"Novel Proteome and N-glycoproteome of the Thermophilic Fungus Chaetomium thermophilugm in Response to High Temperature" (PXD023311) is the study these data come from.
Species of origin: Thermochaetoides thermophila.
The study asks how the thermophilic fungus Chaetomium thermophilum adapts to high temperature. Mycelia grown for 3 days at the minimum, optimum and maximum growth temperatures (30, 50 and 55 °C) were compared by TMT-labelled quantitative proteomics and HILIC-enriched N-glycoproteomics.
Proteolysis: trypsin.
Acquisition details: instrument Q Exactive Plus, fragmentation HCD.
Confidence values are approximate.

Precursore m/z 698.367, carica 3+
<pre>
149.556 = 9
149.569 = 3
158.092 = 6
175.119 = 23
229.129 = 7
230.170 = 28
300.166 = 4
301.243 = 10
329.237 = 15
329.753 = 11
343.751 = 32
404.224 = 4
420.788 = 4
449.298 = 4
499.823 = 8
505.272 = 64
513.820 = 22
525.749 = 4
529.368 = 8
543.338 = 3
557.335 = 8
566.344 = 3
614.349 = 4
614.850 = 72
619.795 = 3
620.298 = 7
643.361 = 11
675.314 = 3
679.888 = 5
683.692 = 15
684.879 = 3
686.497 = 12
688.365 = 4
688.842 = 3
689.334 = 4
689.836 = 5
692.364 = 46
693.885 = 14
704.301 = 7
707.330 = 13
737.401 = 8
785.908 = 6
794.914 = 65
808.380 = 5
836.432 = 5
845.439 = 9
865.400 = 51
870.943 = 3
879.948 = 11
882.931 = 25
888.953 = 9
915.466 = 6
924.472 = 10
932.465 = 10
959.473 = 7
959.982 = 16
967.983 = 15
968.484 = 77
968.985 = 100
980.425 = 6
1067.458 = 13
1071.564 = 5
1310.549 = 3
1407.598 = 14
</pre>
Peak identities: 175.119 is y1 +R | 404.224 is y4 +SAA | 505.272 is y5 +T | 620.298 is y6 +D | 707.330 is y7 +S | 808.380 is y8 +T | 865.400 is y9 +G | 980.425 is y10 +D | 1067.458 is y11 +S | 1310.549 is y14 +GGE | 1407.598 is y15 +P | 704.301 is y15 2+ | 882.931 is y16 2+ +K[TMT6plex] | 329.237 is b1 +[TMT6plex]-V | 686.497 is b2 +K[TMT6plex] | 343.751 is b2 2+ | 420.788 is b4 2+ +PG | 449.298 is b5 2+ +G | 513.820 is b6 2+ +E | 557.335 is b7 2+ +S | 614.850 is b8 2+ +D | 643.361 is b9 2+ +G | 693.885 is b10 2+ +T | 737.401 is b11 2+ +S | 794.914 is b12 2+ +D | 845.439 is b13 2+ +T | 888.953 is b14 2+ +S | 924.472 is b15 2+ +A | 959.982 is b16 2+ +A | 158.092 is y1-NH3 | 229.129 is y2-NH3 | 300.166 is y3-NH3 | 684.879 is b10-H2O 2+ | 785.908 is b12-H2O 2+ | 836.432 is b13-H2O 2+ | 879.948 is b14-H2O 2+ | 915.466 is b15-H2O 2+ | 301.243 is a1 | 692.364 is prec-H2O 3+ | 230.170 is tag ion
Peptide: [TMT6plex]-VK[TMT6plex]PGGESDGTSDTSAAR
ID confidence: 99%
Other candidates: n/a
PTMs: a TMT 6/10/11-plex tag on the N-terminus and a TMT 6/10/11-plex tag on K2
Monoisotopic mass: 2092.0802 Da
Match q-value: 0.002
Protein match: Glucanase (CTHT_0050750, G0SD43)
Protein positions: 424-440
Measured neutral mass: 2092.079 Da
Cleavage: one end was not made by the enzyme